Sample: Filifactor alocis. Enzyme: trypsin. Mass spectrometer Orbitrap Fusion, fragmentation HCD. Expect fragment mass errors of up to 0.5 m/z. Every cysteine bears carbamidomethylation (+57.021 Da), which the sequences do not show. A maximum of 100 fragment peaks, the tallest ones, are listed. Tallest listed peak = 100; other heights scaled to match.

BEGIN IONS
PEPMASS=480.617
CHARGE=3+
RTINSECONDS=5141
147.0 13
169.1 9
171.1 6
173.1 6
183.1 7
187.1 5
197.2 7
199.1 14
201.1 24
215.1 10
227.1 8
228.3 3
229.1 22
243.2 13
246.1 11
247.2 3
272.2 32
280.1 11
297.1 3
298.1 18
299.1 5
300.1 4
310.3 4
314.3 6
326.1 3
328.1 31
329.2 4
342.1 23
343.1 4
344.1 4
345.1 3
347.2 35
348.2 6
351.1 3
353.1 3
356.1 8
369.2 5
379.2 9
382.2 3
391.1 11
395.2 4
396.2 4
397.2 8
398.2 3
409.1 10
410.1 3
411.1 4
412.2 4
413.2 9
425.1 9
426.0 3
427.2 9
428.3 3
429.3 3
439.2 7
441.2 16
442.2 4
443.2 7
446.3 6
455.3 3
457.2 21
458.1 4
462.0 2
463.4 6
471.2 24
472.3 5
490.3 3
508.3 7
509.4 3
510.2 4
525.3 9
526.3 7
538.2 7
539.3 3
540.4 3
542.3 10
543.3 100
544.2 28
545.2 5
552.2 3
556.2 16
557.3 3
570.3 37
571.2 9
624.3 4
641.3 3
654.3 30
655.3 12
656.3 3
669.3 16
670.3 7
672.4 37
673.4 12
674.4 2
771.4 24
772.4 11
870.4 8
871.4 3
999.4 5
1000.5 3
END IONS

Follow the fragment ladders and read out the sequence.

Since the precursor at m/z 480.617 has charge 3+, its neutral mass is 1438.829 Da.

y-ion ladder, read starting at the C-terminus, from H2O plus a proton (19.018):
y1 147.0: +128.0 = K/Q
y2 246.1: +99.1 = V
y3 347.2: +101.1 = T
y4 446.3: +99.1 = V
y5 543.3: +97.0 = P
y6 672.4: +129.1 = E
y7 771.4: +99.0 = V
y8 870.4: +99.0 = V
From the final y ion to the whole peptide (MH+): 569.4 = a gap of unknown composition

b series read N-terminus first; origin at a proton (1.007):
b2 215.1: +214.1 = possibly D + V, or L/I + T
b3 328.1: +113.0 = L/I
b4 441.2: +113.1 = L/I
b5 570.3: +129.1 = E
b6 669.3: +99.0 = V

Putting the steps together: [214.1 Da]LLEVVEPVTV(K/Q). This is not a full sequence. Any L could be I.

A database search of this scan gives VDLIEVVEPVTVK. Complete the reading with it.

- VD: calculated 214.095, observed 214.1
The peptide's calculated mass is 1438.828 Da.

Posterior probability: 99%
Peak annotations: 147.0 [y1] | 246.1 [y2] | 347.2 [y3] | 446.3 [y4] | 543.3 [y5] | 272.2 [y5++] | 672.4 [y6] | 771.4 [y7] | 870.4 [y8] | 215.1 [b2] | 328.1 [b3] | 441.2 [b4] | 570.3 [b5] | 669.3 [b6] | 229.1 [y2-NH3] | 525.3 [y5-H2O] | 654.3 [y6-H2O] | 552.2 [b5-H2O] | 187.1 [a2] | 413.2 [a4] | 542.3 [a5] | 442.2 [b4 13C] | 544.2 [y5 13C] | 571.2 [b5 13C] | 655.3 [y6-H2O 13C] | 670.3 [b6 13C] | 673.4 [y6 13C] | 772.4 [y7 13C] | 871.4 [y8 13C]